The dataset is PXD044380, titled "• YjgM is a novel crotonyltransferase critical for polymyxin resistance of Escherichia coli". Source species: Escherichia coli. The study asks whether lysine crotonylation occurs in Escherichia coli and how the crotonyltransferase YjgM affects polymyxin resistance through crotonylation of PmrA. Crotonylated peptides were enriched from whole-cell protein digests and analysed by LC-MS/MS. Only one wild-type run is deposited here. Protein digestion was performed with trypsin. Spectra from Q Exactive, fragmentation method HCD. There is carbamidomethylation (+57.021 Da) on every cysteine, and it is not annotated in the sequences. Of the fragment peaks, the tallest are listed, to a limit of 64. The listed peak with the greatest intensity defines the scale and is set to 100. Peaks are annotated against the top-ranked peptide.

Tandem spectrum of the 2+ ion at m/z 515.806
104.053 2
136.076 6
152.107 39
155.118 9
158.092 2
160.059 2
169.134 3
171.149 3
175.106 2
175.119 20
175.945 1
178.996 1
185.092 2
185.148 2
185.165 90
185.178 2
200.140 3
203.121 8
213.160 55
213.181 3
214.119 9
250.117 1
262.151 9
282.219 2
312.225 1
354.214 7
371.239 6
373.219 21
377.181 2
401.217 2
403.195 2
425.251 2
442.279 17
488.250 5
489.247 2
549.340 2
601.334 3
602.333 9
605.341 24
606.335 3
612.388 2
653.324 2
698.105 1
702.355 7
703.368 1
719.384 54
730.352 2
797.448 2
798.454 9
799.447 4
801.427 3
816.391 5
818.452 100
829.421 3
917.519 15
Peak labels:
  175.119 y1
  371.239 y2
  442.279 y3
  605.341 y4
  719.384 y5
  818.452 y6
  917.519 y7
  213.160 b2
  312.225 b3
  158.092 y1-NH3
  354.214 y2-NH3
  425.251 y3-NH3
  702.355 y5-NH3
  801.427 y6-NH3
  401.217 y6-NH3²⁺
  185.165 a2
  214.119 internal VN
  377.181 internal VNY
  136.076 imm. Y
Putative peptide: IVVNYAK[+68.0262]R
Est. probability: 99%
Mods: crotonylation on K7; Chemical formula: C48H79N13O12; Calculated monoisotopic mass: 1029.5971 Da; Intensity explained: 71%